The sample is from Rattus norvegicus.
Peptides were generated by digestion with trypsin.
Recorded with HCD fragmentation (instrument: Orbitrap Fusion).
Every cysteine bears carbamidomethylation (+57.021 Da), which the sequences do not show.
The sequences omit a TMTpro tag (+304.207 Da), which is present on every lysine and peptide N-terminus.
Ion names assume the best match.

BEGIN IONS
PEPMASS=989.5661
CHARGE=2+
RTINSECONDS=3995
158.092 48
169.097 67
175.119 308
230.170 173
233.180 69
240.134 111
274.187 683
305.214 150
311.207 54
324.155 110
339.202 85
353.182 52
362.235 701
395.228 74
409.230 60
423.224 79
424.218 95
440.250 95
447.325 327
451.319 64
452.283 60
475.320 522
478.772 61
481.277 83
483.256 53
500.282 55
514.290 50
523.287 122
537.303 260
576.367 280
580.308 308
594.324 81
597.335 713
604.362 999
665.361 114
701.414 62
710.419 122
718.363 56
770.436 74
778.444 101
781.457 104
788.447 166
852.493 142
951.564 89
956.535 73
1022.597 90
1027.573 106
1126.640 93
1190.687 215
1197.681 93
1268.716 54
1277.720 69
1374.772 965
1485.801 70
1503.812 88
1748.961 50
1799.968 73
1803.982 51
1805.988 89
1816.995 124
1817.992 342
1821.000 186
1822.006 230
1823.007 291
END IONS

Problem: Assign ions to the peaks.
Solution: y1 +R (175.119), y2 +V (274.187), y4 +PE (500.282), y5 +P (597.335), y6 +L (710.419), y7 +A (781.457), y8 +A (852.493), y9 +V (951.564), y10 +A (1022.597), y12 +PA (1190.687), y13 +S (1277.720), y14 +P (1374.772), y15 +E (1503.812), b1 +G (362.235), b2 +L (475.320), b3 +E (604.362), b4 +P (701.414), b5 +S (788.447), b7 +PA (956.535), b8 +A (1027.573), b9 +V (1126.640), b10 +A (1197.681), b11 +A (1268.716), y1-NH3 (158.092), y4-NH3 (483.256), y5-NH3 (580.308), y15-H2O (1485.801), b5-H2O (770.436), a2 (447.325), a3 (576.367), internal PA (169.097), internal PAA (240.134), internal PPE (324.155), internal PAAV (339.202), internal PSPA (353.182), internal PPEV (423.224), internal PSPAA (424.218), internal PAAVAA (481.277), internal PSPAAV (523.287), cleaved tag (305.214)

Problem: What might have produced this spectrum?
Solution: GLEPSPAAVAALPPEVR 99%

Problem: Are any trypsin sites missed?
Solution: None were missed.

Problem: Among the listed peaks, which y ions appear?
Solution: y1, y2, y4, y5, y6, y7, y8, y9, y10, y12, y13, y14 and y15.